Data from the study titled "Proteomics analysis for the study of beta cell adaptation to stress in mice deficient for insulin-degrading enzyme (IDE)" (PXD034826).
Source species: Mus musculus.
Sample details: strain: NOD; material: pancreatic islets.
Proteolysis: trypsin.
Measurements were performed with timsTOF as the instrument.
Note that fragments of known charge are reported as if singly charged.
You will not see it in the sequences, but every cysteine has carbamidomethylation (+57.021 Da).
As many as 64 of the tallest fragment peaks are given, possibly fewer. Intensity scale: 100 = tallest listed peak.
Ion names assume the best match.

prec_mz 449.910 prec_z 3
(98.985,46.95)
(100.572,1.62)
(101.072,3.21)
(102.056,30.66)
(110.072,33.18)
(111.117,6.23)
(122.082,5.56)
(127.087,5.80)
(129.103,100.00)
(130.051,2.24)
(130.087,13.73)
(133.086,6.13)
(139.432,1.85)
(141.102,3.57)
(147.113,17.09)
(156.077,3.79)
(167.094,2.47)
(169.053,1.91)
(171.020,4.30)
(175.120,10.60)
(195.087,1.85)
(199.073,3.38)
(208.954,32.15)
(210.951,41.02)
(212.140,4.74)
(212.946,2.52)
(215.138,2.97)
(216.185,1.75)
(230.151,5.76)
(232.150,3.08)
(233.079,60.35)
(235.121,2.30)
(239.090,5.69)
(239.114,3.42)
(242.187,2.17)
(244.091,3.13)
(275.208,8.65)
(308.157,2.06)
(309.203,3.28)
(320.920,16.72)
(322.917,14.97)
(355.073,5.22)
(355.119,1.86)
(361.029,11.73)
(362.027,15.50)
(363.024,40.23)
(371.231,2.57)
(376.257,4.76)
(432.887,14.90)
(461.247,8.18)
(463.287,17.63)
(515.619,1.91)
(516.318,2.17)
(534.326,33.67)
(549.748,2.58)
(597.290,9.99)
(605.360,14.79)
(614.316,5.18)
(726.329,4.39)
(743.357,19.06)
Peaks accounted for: 147.113 is y1 +K, 275.208 is y2 +K, 376.257 is y3 +T, 463.287 is y4 +S, 232.150 is y4(2+), 534.326 is y5 +A, 605.360 is y6 +A, 242.187 is b2 +KL, 371.231 is b3 +E, 614.316 is b5 +EN, 743.357 is b6 +E, 129.103 is y1-18, 130.087 is y1-17, 516.318 is y5-18, 597.290 is b5-17, 726.329 is b6-17, 102.056 is Imm-E
Rank 1: KLEENEAASTKK (very high, 99%)
Elemental formula: C56H98N16O22
Theoretical neutral mass: 1346.7042 Da
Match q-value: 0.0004
From protein: SUMO-activating enzyme subunit 2 (Uba2, Q9Z1F9)
Taxon: Mus musculus
Order taken from the database: K1-L2, E4-N5